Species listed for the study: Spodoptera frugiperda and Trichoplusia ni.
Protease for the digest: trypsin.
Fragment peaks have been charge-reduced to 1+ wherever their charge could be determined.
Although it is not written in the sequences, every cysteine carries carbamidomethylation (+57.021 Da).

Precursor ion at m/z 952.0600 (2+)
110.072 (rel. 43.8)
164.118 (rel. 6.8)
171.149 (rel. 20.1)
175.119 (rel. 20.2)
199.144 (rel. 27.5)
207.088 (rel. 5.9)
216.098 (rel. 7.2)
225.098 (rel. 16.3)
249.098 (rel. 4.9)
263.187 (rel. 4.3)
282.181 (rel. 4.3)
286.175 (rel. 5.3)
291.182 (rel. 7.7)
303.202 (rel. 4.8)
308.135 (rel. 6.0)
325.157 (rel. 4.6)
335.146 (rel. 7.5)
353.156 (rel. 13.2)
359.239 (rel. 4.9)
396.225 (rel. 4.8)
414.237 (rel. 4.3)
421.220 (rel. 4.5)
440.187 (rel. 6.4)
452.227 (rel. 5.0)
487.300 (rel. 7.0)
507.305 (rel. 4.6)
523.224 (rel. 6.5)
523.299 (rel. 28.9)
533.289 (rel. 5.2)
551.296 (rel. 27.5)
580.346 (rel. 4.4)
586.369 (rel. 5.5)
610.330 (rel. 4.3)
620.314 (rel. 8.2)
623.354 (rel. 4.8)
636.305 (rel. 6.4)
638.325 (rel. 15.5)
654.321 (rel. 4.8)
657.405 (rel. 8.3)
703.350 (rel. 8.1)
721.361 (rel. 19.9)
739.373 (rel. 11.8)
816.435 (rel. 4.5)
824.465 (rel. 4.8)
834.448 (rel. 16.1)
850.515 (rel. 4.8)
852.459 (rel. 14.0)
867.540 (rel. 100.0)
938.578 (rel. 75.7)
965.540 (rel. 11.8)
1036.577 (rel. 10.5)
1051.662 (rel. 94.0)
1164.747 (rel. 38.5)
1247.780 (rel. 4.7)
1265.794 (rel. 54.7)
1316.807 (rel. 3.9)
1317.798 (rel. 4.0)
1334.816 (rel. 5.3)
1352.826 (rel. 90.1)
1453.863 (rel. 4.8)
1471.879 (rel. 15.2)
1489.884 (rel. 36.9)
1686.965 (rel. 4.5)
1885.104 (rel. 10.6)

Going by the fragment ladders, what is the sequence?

The precursor at m/z 952.0600, charge 2+, has a neutral mass of 1902.105 Da.

y-ion series, C-terminus onward, starting at 19.018 (water plus a proton):
y1 175.119: +156.101 = R
y3 359.239: +184.120 = tentatively A + L/I, order unknown
y4 487.300: +128.061 = Q
y5 586.369: +99.069 = V
y6 657.405: +71.036 = A
y8 867.540: +210.135 = tentatively L/I + P, order unknown
y9 938.578: +71.038 = A
y10 1051.662: +113.084 = L/I
y11 1164.747: +113.085 = L/I
y12 1265.794: +101.047 = T
y13 1352.826: +87.032 = S
y14 1489.884: +137.058 = H
Step from the final y ion to the whole peptide (MH+): 413.23 = an unassigned stretch

b-ion ladder, read starting at the N-terminus, from a single proton (1.007):
b2 199.144: +198.137 = perhaps V + V
b3 286.175: +87.031 = S
b4 414.237: +128.062 = Q
b5 551.296: +137.059 = H
b6 638.325: +87.029 = S
b7 739.373: +101.048 = T
b8 852.459: +113.086 = L/I
b9 965.540: +113.081 = L/I
b10 1036.577: +71.037 = A

These singly charged ions give only part of the sequence: <198.137>SQHSTLLA<210.135>AVQ<184.120>R. Leu and Ile weigh the same, so both are written L.

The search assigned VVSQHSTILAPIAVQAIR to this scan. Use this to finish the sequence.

198.137 = VV (calculated 198.137)
210.135 = PI (calculated 210.137)
184.120 = AI (calculated 184.121)
Peptide mass: 1902.105 Da (calculated).

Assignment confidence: 99%
Fragment matches:
- 110.07: Imm-H
- 171.15: a2
- 175.12: y1
- 199.14: b2
- 207.09: int. HS-H2O
- 216.10: int. SQ
- 225.10: int. HS
- 282.18: int. LAP
- 286.18: b3
- 335.15: int. SQH-H2O
- 353.16: int. SQH
- 359.24: y3
- 396.23: b4-H2O
- 414.24: b4
- 440.19: int. SQHS
- 452.23: int. VSQH
- 487.30: y4
- 523.30: a5
- 551.30: b5
- 580.35: int. PIAVQA
- 586.37: y5
- 610.33: a6
- 620.31: b6-H2O
- 638.33: b6
- 657.41: y6
- 721.36: b7-H2O
- 739.37: b7
- 824.47: a8
- 834.45: b8-H2O
- 850.52: y8-NH3
- 852.46: b8
- 867.54: y8
- 938.58: y9
- 965.54: b9
- 1036.58: b10
- 1051.66: y10
- 1164.75: y11
- 1247.78: y12-H2O
- 1265.79: y12
- 1334.82: y13-H2O
- 1352.83: y13
- 1471.88: y14-H2O
- 1489.88: y14
- 1686.97: y16-H2O